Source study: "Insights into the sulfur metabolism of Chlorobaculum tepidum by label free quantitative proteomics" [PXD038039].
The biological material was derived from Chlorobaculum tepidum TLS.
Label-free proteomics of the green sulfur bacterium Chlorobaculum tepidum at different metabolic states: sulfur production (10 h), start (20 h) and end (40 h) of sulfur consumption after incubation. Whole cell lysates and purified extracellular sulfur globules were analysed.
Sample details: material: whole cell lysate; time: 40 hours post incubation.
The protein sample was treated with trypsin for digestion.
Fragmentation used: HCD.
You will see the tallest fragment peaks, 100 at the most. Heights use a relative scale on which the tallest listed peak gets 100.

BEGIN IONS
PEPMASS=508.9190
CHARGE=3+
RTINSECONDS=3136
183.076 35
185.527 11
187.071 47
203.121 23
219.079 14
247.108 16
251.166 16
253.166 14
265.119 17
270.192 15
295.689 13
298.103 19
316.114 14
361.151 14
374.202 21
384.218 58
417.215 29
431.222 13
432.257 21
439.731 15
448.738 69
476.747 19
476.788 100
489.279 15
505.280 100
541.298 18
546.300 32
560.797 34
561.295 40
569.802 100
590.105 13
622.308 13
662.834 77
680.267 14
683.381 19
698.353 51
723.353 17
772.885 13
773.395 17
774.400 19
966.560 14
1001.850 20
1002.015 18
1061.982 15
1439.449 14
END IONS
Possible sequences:
* EAGEEIEHEGIRR (99%)
PTMs: none
Elemental formula: C62H101N21O24
Calculated monoisotopic mass: 1523.7328 Da
Mass error: +1.5 ppm
Cleavages seen: 7 of 12
Species: Chlorobaculum tepidum
Annotation:
251.17	y4^2
384.22	y6^2
448.74	y7^2
505.28	y8^2
569.80	y9^2
662.83	y11^2
698.35	y12^2
439.73	y7-H2O^2
560.80	y9-H2O^2
561.30	y9-NH3^2
183.08	b2-H2O
187.07	internal GE
270.19	internal IR
298.10	internal GEE-H2O
316.11	internal GEE